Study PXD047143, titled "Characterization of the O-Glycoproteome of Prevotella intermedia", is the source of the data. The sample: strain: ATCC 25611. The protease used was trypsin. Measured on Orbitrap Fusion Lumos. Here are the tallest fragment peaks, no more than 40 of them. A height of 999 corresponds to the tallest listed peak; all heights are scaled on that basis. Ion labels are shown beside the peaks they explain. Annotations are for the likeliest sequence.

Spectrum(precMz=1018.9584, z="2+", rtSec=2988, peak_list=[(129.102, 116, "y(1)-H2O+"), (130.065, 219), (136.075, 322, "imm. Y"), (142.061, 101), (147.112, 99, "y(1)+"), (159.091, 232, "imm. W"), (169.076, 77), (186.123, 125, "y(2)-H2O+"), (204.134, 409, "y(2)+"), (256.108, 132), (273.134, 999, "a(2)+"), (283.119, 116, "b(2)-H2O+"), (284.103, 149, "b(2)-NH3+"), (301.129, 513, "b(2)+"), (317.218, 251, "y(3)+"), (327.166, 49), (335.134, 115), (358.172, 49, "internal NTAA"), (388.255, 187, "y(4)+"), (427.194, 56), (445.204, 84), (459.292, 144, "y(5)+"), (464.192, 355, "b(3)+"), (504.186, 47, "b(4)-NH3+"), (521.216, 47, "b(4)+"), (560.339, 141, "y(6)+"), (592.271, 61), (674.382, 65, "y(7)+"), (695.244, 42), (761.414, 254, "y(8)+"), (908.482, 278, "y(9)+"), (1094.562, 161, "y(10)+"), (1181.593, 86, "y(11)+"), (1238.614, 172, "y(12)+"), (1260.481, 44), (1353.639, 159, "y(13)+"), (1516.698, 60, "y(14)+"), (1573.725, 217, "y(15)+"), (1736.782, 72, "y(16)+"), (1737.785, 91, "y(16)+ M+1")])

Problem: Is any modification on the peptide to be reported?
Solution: Nope.

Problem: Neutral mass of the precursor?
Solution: Neutral mass: 2035.902 Da; formula: (m/z − 1.00728) × 2.

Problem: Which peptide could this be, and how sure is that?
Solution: {"NWYGYDGSWFSNTAAIGK": "firm"}

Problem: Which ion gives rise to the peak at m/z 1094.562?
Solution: m/z 1094.562 corresponds to y(10)+, i.e. the last 10 residues (WFSNTAAIGK), charge 1+.